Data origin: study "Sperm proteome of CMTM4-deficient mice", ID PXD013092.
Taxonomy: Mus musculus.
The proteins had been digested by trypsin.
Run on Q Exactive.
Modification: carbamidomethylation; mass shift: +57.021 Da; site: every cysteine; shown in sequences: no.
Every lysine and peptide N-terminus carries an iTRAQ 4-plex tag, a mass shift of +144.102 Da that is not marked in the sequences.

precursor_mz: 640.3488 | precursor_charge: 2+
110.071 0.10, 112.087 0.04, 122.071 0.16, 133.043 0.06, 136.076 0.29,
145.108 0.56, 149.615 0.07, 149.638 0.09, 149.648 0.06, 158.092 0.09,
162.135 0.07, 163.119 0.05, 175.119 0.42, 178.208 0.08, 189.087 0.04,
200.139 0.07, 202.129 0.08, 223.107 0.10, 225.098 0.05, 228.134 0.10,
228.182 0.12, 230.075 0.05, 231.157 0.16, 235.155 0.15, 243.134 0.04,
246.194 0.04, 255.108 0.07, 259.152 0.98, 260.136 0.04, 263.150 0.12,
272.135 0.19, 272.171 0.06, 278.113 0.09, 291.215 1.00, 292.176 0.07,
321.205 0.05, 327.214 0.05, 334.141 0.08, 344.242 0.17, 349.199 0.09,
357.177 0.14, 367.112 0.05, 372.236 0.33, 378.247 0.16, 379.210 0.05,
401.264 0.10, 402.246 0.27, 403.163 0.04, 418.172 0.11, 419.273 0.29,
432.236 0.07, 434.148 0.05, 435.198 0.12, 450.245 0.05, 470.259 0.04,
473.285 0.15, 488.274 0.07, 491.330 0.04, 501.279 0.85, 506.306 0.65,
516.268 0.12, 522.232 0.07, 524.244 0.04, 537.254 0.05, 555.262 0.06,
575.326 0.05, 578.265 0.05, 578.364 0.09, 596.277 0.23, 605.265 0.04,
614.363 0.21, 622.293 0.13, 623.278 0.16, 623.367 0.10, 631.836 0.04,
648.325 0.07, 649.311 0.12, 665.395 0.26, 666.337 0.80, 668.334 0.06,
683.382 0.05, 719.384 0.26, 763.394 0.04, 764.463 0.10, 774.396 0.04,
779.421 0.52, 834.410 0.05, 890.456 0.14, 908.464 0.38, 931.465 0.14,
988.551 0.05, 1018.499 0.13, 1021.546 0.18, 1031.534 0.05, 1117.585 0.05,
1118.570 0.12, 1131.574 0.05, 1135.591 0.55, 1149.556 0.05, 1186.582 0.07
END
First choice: NIEICSQK
Chance of being right: 0.99
Modifications: only the fixed ones; Precursor mass error: -1.2 ppm; Intensity explained: 52%; Bonds covered: 7 of 7; Source protein: Dynein axonemal heavy chain 3 (Dnah3, Q8BW94); Protein's organism: Mus musculus; Residues whose order the peaks leave open: none
Peak labels: immonium C(cam) at 133.043, tag ion at 145.108, a1 at 231.157, internal IE at 243.134, b1 at 259.152, y1 at 291.215, a2 at 344.242, b2 at 372.236, y2-H2O at 401.264, y2-NH3 at 402.246, internal EIC at 403.163, y2 at 419.273, a3 at 473.285, b3 at 501.279, y3 at 506.306, b4 at 614.363, parent-NH3^2+ at 631.836, y4-H2O at 648.325, y4-NH3 at 649.311, y4 at 666.337, b5 at 774.396, y5 at 779.421, y6-H2O at 890.456, y6 at 908.464, y7 at 1021.546